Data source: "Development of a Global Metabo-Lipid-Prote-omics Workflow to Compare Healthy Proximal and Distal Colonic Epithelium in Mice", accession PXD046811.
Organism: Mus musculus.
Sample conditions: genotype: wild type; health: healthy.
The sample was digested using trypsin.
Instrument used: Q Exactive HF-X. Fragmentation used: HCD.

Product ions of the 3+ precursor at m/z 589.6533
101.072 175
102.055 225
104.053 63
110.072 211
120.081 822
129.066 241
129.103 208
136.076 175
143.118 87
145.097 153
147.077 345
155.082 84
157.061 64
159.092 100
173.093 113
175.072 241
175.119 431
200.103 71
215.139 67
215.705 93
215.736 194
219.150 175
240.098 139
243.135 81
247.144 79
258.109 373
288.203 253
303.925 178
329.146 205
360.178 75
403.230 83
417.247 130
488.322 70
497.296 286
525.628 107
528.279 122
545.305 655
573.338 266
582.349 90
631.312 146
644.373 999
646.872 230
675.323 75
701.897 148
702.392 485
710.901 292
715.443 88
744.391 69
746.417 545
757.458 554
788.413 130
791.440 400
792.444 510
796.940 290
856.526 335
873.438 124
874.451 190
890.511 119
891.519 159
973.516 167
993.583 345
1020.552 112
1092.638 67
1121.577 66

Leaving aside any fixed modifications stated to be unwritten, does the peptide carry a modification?
The answer is no.

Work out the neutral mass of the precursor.
It is 1765.938 Da, since (m/z − 1.00728) × 3 gives that value.

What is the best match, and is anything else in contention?
SSTAQEAVHVIAGLLDR
Match confidence: high

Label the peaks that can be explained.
{"imm. Q": 101.072, "imm. E": 102.055, "imm. H": 110.072, "int. AG": 129.066, "int. TA-CO": 145.097, "a2+": 147.077, "int. TA-H2O": 155.082, "b2-H2O+": 157.061, "int. TA": 173.093, "b2+": 175.072, "y1+": 175.119, "int. AQ": 200.103, "b3-H2O+": 258.109, "b4-H2O+": 329.146, "y3+": 403.230, "y9++": 497.296, "y5+": 573.338, "y11++": 582.349, "y6+": 644.373, "y12++": 646.872, "y13-H2O++": 701.897, "y13-NH3++": 702.392, "y13++": 710.901, "y14++": 746.417, "y7+": 757.458, "b16-NH3++": 788.413, "y15++": 796.940, "y8+": 856.526, "y9+": 993.583}
Probably mixed in: MKEEIIEVFVQELR/3 at m/z 588.32, with y2+ 288.203, y3+ 417.247, y4+ 545.305, b5+ 631.312, b6+ 744.391, y6+ 791.440, b7+ 873.438, y7+ 890.511